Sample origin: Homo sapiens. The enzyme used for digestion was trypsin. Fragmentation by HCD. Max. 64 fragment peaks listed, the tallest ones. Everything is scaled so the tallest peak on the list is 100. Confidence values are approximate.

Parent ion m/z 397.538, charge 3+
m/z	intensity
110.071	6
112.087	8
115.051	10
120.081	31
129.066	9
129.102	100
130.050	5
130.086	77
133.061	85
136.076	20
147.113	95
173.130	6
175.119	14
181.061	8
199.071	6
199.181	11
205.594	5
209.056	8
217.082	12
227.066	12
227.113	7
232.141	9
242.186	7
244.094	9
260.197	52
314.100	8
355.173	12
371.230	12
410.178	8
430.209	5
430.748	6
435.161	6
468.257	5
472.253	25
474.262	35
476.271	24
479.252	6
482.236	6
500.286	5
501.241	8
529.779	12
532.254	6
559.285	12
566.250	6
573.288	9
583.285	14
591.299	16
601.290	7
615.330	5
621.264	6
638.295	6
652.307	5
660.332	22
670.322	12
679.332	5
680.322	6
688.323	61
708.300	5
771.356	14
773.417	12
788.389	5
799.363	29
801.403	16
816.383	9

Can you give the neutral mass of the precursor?
1189.592 Da, obtained as 3 × (m/z − 1.00728).

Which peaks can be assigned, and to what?
- y1-H2O, 129.102
- y1, 147.113
- y1-NH3, 130.086
- y2, 260.197
- y8++, 474.262
- int(SRLD), 472.253
- y4, 476.271
- y5, 591.299
- b5-NH3, 583.285
- y3-H2O, 371.230
- b2-NH3, 227.066
- y9-NH3++, 529.779
- b2, 244.094
- y5-H2O, 573.288
- b3-NH3, 314.100
- Imm-R-NH3, 112.087
- y2-H2O, 242.186
- y7++, 430.748

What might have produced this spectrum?
DQSRLDSELK
Est. probability: 99%
Other possibilities: none in contention